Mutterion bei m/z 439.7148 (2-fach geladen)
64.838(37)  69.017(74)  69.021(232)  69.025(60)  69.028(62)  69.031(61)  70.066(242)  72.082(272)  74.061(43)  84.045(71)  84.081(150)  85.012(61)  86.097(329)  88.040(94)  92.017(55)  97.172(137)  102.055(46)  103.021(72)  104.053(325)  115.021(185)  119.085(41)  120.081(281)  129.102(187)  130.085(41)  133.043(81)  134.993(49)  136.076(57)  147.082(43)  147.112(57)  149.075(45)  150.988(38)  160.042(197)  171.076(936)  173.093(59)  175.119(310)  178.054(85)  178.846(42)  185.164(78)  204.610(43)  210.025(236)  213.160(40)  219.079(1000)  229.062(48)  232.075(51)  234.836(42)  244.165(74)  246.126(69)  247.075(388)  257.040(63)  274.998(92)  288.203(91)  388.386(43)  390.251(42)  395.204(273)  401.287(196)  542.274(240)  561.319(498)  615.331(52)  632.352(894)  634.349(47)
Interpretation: DMAC[+57.0215]LIR
Probability correct: 0.98
Other possibilities: none in contention
Modified residues: carbamidomethylation on C4 | Elemental formula: C35H63N11O11S2 | Calculated mass: 877.4150 Da | Precursor mass error: +0.1 ppm | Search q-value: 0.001
Fragment ions: 86.097 imm(L/I), 88.040 a1, 104.053 imm(M), 133.043 imm(C(cam)), 175.119 y1, 219.079 a2, 229.062 b2-H2O, 232.075 int AC[+57.0215], 247.075 b2, 288.203 y2, 401.287 y3, 561.319 y4, 615.331 y5-NH3, 632.352 y5

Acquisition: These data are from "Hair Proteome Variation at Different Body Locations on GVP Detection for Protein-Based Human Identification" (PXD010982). The sample material stems from Homo sapiens. The protein sample was treated with trypsin for digestion. For these measurements the instrument was Q Exactive and fragmentation was done by HCD.